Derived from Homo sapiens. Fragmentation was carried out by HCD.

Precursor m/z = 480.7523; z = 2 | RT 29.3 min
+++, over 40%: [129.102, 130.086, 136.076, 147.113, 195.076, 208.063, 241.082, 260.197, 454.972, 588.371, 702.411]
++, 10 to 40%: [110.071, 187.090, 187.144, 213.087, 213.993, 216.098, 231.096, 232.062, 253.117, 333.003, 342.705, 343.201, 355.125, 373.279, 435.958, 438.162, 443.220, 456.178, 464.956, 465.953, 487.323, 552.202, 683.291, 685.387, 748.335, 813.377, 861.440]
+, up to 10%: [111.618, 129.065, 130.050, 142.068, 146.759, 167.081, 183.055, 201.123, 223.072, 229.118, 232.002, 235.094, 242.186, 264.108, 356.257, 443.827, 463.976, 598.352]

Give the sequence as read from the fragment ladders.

The precursor appears at m/z 480.7523 with charge 2+; its neutral mass is 959.490 Da.

y series, C-terminal end first, starting from the mass of water plus a proton (19.018):
y1 147.113: +128.095 = K
y2 260.197: +113.084 = L/I
y3 373.279: +113.082 = L/I
y4 487.323: +114.044 = N
y5 588.371: +101.048 = T
y6 702.411: +114.040 = N
The gap from the last y ion to the whole peptide (MH+) is 258.09, which corresponds to a gap consistent with E + E

Sequence with mass gaps: <258.09>NTNLLK. L = Leu or Ile.

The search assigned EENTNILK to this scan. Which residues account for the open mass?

Gap 258.09 -> EE (258.085)
Whole peptide: calculated 959.492 Da, measured 959.490.

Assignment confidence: high, 99%
Annotation: 129.102 [y1-H2O], 130.086 [y1-NH3], 147.113 [y1], 216.098 [internal NT], 231.096 [a2], 241.082 [b2-H2O], 242.186 [y2-H2O], 260.197 [y2], 342.705 [y6-H2O^2], 343.201 [y6-NH3^2], 355.125 [b3-H2O], 356.257 [y3-NH3], 373.279 [y3], 487.323 [y4], 588.371 [y5], 685.387 [y6-NH3], 702.411 [y6]